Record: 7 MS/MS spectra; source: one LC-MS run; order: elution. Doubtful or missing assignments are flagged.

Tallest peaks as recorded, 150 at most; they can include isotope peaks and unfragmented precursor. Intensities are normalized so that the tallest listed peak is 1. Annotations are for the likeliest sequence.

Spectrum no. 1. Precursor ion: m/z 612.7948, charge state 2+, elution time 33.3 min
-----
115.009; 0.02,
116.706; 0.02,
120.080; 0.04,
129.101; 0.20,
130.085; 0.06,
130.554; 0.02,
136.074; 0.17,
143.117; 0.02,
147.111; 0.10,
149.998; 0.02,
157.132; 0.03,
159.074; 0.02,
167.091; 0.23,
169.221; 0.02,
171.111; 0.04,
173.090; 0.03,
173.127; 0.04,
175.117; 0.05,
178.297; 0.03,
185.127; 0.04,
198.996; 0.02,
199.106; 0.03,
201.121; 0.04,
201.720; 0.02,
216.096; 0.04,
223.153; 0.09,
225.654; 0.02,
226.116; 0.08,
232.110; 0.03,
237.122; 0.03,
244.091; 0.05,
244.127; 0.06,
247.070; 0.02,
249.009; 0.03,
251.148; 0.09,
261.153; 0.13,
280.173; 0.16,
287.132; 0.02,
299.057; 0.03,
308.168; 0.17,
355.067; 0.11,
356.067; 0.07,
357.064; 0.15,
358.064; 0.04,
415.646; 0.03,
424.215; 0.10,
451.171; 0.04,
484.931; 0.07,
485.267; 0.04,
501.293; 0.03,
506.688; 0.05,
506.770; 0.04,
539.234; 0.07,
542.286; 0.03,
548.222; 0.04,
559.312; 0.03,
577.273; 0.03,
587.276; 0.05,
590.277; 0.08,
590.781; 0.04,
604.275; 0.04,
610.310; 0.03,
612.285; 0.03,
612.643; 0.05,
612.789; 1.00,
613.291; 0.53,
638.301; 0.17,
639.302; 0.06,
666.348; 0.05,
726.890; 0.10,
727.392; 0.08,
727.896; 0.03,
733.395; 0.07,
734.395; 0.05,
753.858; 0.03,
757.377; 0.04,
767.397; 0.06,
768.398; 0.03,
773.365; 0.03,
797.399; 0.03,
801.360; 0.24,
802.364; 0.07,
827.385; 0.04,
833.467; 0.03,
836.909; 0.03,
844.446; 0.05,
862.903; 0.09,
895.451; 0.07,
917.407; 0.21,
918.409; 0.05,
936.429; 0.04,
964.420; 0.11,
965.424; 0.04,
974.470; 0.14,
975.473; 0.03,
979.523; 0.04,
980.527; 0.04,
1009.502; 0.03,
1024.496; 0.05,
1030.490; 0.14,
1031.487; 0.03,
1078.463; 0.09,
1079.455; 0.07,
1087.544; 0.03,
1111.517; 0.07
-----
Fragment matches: 129.101 (y1-H2O), 130.085 (y1-NH3), 136.074 (imm Y), 143.117 (internal-AV-CO), 147.111 (y1), 167.091 (a1), 171.111 (internal-AV), 244.127 (y2-NH3), 261.153 (y2), 280.173 (a2), 308.168 (b2), 424.215 (y3), 539.234 (b4), 587.276 (y4), 604.275 (precursor-NH3^2), 610.310 (a5), 612.789 (precursor^2), 613.291 (precursor^2 13C), 638.301 (b5), 639.302 (b5 13C), 757.377 (y6), 773.365 (a6), 801.360 (b6), 802.364 (b6 13C), 917.407 (y7), 918.409 (y7 13C), 936.429 (a7), 964.420 (b7), 965.424 (b7 13C), 1030.490 (y8), 1031.487 (y8 13C), 1078.463 (b8)
ID: H[+57.0215]LC[+57.0215]AVYYNK (confidence 45%); or [+57.0215]-HLC[+57.0215]AVYYNK (confidence 25%); or none of these (confidence 30%)

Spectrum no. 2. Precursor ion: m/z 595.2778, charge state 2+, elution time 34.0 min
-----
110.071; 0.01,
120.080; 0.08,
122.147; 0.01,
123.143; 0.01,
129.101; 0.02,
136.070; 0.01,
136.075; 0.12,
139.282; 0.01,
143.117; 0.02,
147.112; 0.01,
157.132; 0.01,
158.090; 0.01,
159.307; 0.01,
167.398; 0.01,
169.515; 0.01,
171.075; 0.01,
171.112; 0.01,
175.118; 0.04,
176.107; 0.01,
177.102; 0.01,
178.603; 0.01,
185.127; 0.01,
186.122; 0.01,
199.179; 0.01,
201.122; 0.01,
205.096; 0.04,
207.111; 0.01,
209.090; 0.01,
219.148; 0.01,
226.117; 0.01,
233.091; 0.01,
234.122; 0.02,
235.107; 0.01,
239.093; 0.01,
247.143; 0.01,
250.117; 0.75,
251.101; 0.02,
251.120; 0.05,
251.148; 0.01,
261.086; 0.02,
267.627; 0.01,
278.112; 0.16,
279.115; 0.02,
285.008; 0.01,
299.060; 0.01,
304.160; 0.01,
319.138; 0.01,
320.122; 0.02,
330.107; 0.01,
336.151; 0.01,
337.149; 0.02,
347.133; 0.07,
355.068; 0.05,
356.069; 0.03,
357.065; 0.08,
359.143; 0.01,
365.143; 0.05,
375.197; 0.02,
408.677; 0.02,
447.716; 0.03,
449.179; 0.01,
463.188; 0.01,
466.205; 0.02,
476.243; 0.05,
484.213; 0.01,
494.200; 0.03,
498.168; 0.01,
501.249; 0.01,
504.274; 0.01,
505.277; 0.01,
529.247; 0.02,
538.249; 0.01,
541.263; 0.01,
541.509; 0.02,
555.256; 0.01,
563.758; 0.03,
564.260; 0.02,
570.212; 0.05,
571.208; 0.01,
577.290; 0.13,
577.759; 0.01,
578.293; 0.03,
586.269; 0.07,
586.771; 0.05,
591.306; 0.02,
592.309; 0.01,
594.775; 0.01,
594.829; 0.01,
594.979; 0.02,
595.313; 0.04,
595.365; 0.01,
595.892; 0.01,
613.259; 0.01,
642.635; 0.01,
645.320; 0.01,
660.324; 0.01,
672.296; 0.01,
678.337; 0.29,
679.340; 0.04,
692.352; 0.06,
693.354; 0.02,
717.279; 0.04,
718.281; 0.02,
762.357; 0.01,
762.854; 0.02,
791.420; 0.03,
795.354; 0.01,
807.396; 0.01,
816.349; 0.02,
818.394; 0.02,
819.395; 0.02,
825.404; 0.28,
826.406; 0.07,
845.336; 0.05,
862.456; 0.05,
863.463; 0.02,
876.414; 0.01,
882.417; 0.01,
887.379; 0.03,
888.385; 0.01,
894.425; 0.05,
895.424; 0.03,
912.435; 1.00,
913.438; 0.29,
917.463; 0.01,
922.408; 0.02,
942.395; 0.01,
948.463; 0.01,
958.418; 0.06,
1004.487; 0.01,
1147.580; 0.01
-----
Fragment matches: 120.080 (imm F), 136.075 (imm Y), 158.090 (y1-NH3), 175.118 (y1), 207.111 (internal-SF-CO), 233.091 (internal-YS-H2O), 235.107 (internal-SF), 250.117 (a2), 251.101 (internal-YS), 251.120 (a2 13C), 278.112 (b2), 279.115 (b2 13C), 304.160 (y2), 336.151 (internal-SFT), 337.149 (a3), 347.133 (b3-H2O), 365.143 (b3), 375.197 (y3), 447.716 (y8-H2O^2), 476.243 (y4), 494.200 (b4-H2O), 529.247 (y9-H2O^2), 538.249 (y9^2), 577.290 (y5), 578.293 (y5 13C), 586.269 (precursor-H2O^2), 586.771 (precursor-H2O^2 13C), 613.259 (b5), 660.324 (y6-H2O), 678.337 (y6), 679.340 (y6 13C), 807.396 (y7-H2O), 825.404 (y7), 826.406 (y7 13C), 894.425 (y8-H2O), 895.424 (y8-H2O 13C), 912.435 (y8), 913.438 (y8 13C)
ID: [+57.0215]-GYSFTTTAER (confidence 60%); or none of these (confidence 40%)

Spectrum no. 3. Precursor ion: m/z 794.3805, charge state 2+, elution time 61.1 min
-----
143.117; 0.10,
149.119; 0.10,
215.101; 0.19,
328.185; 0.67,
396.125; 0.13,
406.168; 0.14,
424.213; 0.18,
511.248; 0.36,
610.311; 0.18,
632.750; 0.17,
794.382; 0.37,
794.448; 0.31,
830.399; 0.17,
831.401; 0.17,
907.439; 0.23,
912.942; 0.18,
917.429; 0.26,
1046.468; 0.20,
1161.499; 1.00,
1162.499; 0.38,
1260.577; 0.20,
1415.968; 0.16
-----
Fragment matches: nothing assigned
ID: no reliable match

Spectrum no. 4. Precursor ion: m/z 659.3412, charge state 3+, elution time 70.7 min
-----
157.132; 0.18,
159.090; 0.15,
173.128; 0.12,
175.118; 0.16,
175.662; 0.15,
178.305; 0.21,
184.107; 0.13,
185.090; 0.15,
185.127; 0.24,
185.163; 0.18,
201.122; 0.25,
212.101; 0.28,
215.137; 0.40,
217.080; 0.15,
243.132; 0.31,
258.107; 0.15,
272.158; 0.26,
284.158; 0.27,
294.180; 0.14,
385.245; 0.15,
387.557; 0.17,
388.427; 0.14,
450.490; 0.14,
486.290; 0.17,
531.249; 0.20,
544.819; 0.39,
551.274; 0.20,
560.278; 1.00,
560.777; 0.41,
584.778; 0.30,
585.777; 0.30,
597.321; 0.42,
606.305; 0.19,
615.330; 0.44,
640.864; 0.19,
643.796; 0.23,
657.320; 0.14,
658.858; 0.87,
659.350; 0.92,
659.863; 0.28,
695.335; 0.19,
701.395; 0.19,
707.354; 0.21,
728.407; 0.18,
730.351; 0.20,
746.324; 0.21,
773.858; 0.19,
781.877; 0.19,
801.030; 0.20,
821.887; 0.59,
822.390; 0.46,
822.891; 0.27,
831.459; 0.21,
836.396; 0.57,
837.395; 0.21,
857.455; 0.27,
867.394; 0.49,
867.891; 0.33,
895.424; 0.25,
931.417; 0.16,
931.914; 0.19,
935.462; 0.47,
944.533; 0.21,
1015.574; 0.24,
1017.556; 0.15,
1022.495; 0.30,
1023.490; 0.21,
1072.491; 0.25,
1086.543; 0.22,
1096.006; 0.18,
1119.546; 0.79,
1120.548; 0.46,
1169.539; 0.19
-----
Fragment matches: 272.158 (b2), 284.158 (internal-PSV), 385.245 (b3), 486.290 (b4), 551.274 (y10-H2O^2), 560.278 (y10^2), 560.777 (y10^2 13C), 597.321 (b5-H2O), 606.305 (y5), 615.330 (b5), 707.354 (y6), 728.407 (b6), 836.396 (y7), 837.395 (y7 13C), 857.455 (b7), 935.462 (y8), 1022.495 (y9), 1023.490 (y9 13C), 1119.546 (y10), 1120.548 (y10 13C)
ID: [+57.0215]-ITLTEIEPSVETTTQEK (confidence 70%); or none of these (confidence 30%)

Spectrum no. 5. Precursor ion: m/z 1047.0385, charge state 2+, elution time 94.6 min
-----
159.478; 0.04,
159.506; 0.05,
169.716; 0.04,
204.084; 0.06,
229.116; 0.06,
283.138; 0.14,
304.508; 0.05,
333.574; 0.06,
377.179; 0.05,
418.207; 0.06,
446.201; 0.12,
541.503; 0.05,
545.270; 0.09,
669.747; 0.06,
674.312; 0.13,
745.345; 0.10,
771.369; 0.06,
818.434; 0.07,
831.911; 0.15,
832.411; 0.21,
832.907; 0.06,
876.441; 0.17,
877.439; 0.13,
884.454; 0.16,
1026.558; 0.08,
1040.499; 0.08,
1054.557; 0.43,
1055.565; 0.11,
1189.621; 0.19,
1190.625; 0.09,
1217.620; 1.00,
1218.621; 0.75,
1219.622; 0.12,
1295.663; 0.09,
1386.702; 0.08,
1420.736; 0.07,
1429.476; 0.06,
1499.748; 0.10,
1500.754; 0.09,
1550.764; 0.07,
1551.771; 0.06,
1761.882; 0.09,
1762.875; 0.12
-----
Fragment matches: 229.116 (internal-LD), 283.138 (internal-PAN), 377.179 (internal-NYV), 446.201 (internal-YPAN), 545.270 (internal-PANYV), 674.312 (internal-PANYVE), 771.369 (b7), 831.911 (b15^2), 832.411 (b15^2 13C), 832.907 (b15^2 13C2), 876.441 (y8), 877.439 (y8 13C), 884.454 (b8), 1026.558 (a10), 1054.557 (b10), 1055.565 (b10 13C), 1189.621 (a11), 1190.625 (a11 13C), 1217.620 (b11), 1218.621 (b11 13C), 1219.622 (b11 13C2), 1499.748 (b14), 1500.754 (b14 13C), 1761.882 (b16), 1762.875 (b16 13C)
ID: [+57.0215]-GRLDSGQLGLYPANYVEAI (confidence 25%); or none of these (confidence 75%)

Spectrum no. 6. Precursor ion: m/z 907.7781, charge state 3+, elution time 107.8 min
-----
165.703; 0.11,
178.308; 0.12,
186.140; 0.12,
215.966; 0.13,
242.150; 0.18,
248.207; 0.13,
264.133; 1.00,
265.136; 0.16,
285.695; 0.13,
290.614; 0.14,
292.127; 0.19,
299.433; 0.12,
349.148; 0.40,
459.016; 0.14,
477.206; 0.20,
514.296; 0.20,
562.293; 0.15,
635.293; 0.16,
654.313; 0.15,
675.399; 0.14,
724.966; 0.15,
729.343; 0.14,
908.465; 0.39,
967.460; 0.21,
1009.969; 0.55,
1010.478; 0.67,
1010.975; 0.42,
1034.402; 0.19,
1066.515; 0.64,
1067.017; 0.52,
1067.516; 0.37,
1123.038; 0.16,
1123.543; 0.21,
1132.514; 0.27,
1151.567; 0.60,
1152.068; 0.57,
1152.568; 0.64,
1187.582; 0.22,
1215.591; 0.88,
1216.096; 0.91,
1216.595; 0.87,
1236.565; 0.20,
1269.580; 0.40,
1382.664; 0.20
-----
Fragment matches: 242.150 (internal-AGL), 264.133 (a2), 265.136 (a2 13C), 292.127 (b2), 349.148 (b3), 477.206 (b5), 514.296 (y4), 635.293 (y10^2), 1009.969 (y17^2), 1010.478 (y17^2 13C), 1010.975 (y17^2 13C2), 1066.515 (y18^2), 1067.017 (y18^2 13C), 1067.516 (y18^2 13C2), 1132.514 (y9), 1151.567 (y20^2), 1152.068 (y20^2 13C), 1152.568 (y20^2 13C2), 1215.591 (y22^2), 1216.096 (y22^2 13C), 1216.595 (y22^2 13C2), 1269.580 (y10), 1382.664 (y11)
ID: [+57.0215]-AYGAGLLSSYGELLHC[+57.0215]LSEEPEIR (confidence 35%); or none of these (confidence 65%)

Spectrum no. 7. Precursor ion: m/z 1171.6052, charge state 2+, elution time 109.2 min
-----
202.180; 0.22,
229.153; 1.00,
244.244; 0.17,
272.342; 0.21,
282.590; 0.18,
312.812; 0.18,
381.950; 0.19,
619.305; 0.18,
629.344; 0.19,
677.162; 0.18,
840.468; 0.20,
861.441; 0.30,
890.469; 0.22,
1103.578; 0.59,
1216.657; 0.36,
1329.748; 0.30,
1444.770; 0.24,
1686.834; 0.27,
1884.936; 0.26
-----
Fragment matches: 229.153 (y2), 861.441 (b17^2), 890.469 (b9), 1103.578 (b12), 1216.657 (b13), 1329.748 (b14), 1444.770 (b15), 1884.936 (b18)
ID: TPHLDALAAGGVLLDNYYTQPL (confidence 90%)
PTMs: none
Calculated monoisotopic mass: 2341.1954 Da
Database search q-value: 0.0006

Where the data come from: The origin of the sample is Homo sapiens. Exploratory study of the proteome of neuromelanin granules and the surrounding substantia nigra tissue, isolated by laser microdissection from post-mortem brains of dementia with Lewy bodies cases and healthy controls. Global label-free data-dependent proteomics was validated by targeted parallel reaction monitoring. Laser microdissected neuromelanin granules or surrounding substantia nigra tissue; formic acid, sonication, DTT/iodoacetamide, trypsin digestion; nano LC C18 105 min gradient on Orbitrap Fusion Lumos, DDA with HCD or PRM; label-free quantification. The digesting enzyme was trypsin. Precursors were fragmented using HCD; instrument: Orbitrap Fusion Lumos.